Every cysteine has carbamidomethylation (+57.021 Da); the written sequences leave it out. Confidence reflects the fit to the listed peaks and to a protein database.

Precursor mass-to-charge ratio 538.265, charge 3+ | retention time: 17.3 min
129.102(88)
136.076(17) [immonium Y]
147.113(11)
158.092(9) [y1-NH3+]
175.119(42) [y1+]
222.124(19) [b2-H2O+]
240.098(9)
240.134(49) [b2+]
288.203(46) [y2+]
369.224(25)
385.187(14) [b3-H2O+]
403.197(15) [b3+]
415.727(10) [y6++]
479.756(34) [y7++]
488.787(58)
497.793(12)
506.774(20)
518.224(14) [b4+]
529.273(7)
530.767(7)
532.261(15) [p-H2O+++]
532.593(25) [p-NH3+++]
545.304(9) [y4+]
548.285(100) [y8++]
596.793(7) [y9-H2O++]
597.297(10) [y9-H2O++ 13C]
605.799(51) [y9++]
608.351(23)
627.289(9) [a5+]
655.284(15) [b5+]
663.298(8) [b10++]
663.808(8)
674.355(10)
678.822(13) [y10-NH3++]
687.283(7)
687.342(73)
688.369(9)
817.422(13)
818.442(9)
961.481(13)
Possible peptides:
1) [-17.0265]-QKYDHQREQELR (prob. 0.99)
Calculated monoisotopic mass: 1611.7754 Da
Protein: Calponin-1 (CNN1, P51911)
Location: 24-35
Precursor neutral mass: 1611.773 Da
Residues the ladder does not order: Q1-K2, R7-E8, Q9-E10

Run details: Taxonomy: Homo sapiens. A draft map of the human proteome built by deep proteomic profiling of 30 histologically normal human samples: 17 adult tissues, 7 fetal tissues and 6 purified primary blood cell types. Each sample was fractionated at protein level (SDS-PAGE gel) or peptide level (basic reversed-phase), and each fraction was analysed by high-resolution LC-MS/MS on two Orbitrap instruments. Conditions of this sample: clinical group: histologically normal; time: fetal; material: gut; extract: basic reversed-phase peptide fractionation; method: basic reversed-phase fractionation, LTQ Orbitrap Elite; fraction: 05. The technique used to fragment the peptides was HCD.